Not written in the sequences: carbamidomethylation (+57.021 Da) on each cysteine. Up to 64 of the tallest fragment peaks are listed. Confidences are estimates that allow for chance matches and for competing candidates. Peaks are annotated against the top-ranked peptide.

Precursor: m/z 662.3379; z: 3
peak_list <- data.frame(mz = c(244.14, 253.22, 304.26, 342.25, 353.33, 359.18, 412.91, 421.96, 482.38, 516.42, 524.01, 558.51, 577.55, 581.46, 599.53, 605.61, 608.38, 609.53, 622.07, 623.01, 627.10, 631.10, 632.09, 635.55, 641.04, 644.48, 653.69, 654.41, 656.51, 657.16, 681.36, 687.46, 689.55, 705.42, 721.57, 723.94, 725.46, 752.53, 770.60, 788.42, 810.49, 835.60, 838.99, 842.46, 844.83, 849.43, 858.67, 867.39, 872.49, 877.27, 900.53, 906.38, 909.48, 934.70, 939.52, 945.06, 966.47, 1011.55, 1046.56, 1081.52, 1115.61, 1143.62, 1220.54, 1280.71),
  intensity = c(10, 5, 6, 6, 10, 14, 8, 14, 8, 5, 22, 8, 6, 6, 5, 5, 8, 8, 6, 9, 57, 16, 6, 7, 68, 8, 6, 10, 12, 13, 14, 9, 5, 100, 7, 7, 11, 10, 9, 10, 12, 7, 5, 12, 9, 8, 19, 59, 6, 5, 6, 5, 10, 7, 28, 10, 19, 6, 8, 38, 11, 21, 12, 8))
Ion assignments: 608.38 [y5], 705.42 [y6], 353.33 [y6^2], 842.46 [y7], 1046.56 [y9], 524.01 [y9^2], 581.46 [y10^2], 631.10 [y11^2], 752.53 [y13^2], 858.67 [y15^2], 482.38 [b4], 725.46 [b6], 939.52 [b8], 1143.62 [b10], 1280.71 [b11], 641.04 [b11^2], 689.55 [b12^2], 687.46 [y6-H2O], 849.43 [y15-H2O^2], 253.22 [b2-NH3], 656.51 [precursor-H2O^3]
Proposed peptide: IRPDKDVDGFHPYNVGR
Estimated confidence: near certain, 99%
Modified residues: none
Formula: C88H133N27O26
Intensity explained: 44%
Stretches of unproven order: I1-R2, P3-D4, K5-D6, G9-F10, Y13-R17

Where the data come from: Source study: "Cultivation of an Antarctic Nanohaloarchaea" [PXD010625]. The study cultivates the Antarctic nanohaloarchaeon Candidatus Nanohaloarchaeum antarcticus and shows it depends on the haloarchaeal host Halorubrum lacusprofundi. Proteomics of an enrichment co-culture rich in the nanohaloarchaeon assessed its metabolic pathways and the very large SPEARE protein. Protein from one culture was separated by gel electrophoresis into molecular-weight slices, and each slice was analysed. The digesting enzyme was trypsin. The instrument in this experiment was Orbitrap Fusion Lumos. Fragments were measured at unit resolution, so match them within 0.5 m/z.